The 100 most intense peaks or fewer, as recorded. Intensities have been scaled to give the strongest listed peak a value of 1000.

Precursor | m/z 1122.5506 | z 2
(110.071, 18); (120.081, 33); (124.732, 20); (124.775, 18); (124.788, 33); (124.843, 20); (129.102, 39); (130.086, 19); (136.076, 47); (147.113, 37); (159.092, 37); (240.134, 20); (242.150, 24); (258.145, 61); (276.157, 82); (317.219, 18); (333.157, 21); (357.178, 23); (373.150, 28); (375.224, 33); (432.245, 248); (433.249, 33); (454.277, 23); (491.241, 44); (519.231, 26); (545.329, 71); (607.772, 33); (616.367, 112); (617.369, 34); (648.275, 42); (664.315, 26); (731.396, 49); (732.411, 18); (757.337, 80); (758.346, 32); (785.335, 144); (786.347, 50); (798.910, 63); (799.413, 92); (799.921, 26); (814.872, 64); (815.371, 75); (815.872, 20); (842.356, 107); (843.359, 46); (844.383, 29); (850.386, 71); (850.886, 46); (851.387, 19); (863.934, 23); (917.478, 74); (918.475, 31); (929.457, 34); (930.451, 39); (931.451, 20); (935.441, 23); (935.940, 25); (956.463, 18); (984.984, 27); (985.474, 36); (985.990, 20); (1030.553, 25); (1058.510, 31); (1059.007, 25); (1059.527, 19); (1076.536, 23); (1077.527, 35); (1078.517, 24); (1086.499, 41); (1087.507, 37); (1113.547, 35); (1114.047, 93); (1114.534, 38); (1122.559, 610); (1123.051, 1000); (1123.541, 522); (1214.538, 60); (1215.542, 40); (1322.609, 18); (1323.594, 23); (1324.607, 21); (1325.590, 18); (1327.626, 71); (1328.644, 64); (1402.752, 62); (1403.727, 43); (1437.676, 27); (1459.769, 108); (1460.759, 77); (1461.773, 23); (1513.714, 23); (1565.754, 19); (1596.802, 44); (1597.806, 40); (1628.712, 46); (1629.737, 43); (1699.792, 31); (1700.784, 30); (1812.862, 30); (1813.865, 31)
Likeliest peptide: AGFGWEHGPFQIWDAIGVEK
Confidence in the match: confident, 99%
Modified residues: none | Formula: C107H146N26O28 | Theoretical neutral mass: 2243.0800 Da | Protein match: 3-hydroxyacyl-CoA dehydrogenase NAD-binding protein (Celly_2545, F0RIL8) | Protein positions: 397-416 | Precursor neutral mass: 2243.087 Da | Order not fixed by the main ion series: A1-G2, F3-G4, P9-F10
Peaks accounted for: 110.071 imm. H; 120.081 imm. F; 129.102 y1-H2O; 130.086 y1-NH3; 147.113 y1; 159.092 imm. W; 242.150 int(QI); 258.145 y2-H2O; 276.157 y2; 333.157 b4; 357.178 int(DAIG); 373.150 int(GWE); 375.224 y3; 432.245 y4; 433.249 y4 M+1; 491.241 a5; 519.231 b5; 545.329 y5; 607.772 b11²⁺; 616.367 y6; 617.369 y6 M+1; 648.275 b6; 664.315 b12²⁺; 731.396 y7; 757.337 a7; 758.346 a7 M+1; 785.335 b7; 798.910 y14²⁺; 799.413 y14²⁺ M+1; 799.921 y14²⁺ M+2; 814.872 b14²⁺; 815.371 b14²⁺ M+1; 815.872 b14²⁺ M+2; 842.356 b8; 843.359 b8 M+1; 850.386 b15²⁺; 850.886 b15²⁺ M+1; 851.387 b15²⁺ M+2; 917.478 y8; 918.475 y8 M+1; 935.441 b17²⁺; 935.940 b17²⁺ M+1; 956.463 y16²⁺; 984.984 b18²⁺; 1030.553 y9; 1058.510 y18²⁺; 1059.007 y18²⁺ M+1; 1078.517 y19-NH3²⁺; 1086.499 b10; 1087.507 b10 M+1; 1113.547 precursor-H2O²⁺; 1114.047 precursor-NH3²⁺; 1214.538 b11; 1215.542 b11 M+1; 1327.626 b12; 1402.752 y12; 1459.769 y13; 1460.759 y13 M+1; 1461.773 y13 M+2; 1513.714 b13; 1596.802 y14; 1597.806 y14 M+1; 1628.712 b14; 1699.792 b15; 1700.784 b15 M+1; 1812.862 b16; 1813.865 b16 M+1

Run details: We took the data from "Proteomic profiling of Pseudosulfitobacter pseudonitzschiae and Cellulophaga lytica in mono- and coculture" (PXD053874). Organisms in this study: Cellulophaga lytica and Pseudosulfitobacter pseudonitzschiae. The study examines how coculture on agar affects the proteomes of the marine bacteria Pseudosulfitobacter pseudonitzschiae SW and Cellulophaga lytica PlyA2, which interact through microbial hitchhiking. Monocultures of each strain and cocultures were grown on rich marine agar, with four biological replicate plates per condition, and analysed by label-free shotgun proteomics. Sample conditions: material: cells from agar colonies; medium: RMAR agar (1.2% agar). Enzyme used for proteolysis: trypsin. Fragmentation: HCD; instrument: Orbitrap Exploris 480.